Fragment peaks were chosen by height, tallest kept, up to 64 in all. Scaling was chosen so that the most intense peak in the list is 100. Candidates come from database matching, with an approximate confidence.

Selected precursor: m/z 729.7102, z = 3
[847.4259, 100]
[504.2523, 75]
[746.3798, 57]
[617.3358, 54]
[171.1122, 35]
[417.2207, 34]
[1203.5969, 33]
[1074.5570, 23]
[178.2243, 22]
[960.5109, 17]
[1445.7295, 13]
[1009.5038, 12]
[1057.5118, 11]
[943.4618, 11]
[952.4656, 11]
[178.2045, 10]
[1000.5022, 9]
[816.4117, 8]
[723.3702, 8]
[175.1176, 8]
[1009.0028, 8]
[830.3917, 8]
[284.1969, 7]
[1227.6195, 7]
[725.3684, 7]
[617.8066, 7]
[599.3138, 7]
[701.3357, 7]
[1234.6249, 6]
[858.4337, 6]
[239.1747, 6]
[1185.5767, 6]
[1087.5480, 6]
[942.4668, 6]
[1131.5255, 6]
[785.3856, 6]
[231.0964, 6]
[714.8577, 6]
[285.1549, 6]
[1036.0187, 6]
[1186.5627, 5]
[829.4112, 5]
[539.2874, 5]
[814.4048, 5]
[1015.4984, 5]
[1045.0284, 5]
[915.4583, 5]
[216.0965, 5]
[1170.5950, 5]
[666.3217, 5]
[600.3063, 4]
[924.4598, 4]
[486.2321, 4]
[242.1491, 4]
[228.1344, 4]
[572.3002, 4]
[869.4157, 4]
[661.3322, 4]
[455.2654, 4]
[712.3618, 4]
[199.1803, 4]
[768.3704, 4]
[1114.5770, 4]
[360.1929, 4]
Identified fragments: 847.4259 (y(8)), 504.2523 (y(5)), 746.3798 (y(7)), 617.3358 (y(6)), 171.1122 (b(2)), 417.2207 (y(4)), 1203.5969 (y(11)), 1074.5570 (y(10)), 960.5109 (y(9)), 1445.7295 (y(12)), 1009.5038 (y(17)(2+) iso1), 943.4618 (y(16)-H2O(2+)), 952.4656 (y(16)(2+)), 1000.5022 (y(17)-NH3(2+)), 816.4117 (y(13)(2+)), 723.3702 (y(12)(2+)), 175.1176 (y(1)), 1009.0028 (y(17)(2+)), 284.1969 (b(3)), 1227.6195 (b(10)), 725.3684 (b(7)-NH3), 599.3138 (internal K(+114.04)ENL), 1185.5767 (y(11)-H2O), 231.0964 (internal TE), 714.8577 (y(12)-NH3(2+)), 285.1549 (internal LGN), 1036.0187 (y(18)-NH3(2+)), 1186.5627 (y(11)-NH3), 829.4112 (y(8)-H2O), 539.2874 (b(6)-NH3), 216.0965 (internal NT), 600.3063 (y(6)-NH3), 486.2321 (internal K(+114.04)EN), 242.1491 (internal ALG), 228.1344 (internal NL), 455.2654 (b(5))
Interpretation: VALGNTWK(+114.04)ENLTELSGGQR
Confidence in the match: 0.99
Elemental formula: C93H151N29O32
Monoisotopic mass: 2186.1080 Da
Precursor error: +0.4 ppm
Explained intensity: 78%
Bonds covered: 14 of 18
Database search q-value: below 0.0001
Protein's organism: Homo sapiens
Neutral mass: 2186.109 Da
Residues the ladder does not order: V1-A2, G4-N5, G16-Q18

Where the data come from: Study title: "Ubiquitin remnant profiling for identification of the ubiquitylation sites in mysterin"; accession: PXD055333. This one is from Homo sapiens. Recorded for this sample: strain: HEK293T; material: cells; genotype: mysterin RING finger mutant (H4014N) overexpression; extract: K-ε-GG ubiquitin remnant peptide enrichment. The proteins had been digested by trypsin. Fragmentation by HCD; spectra measured on Orbitrap Fusion Lumos.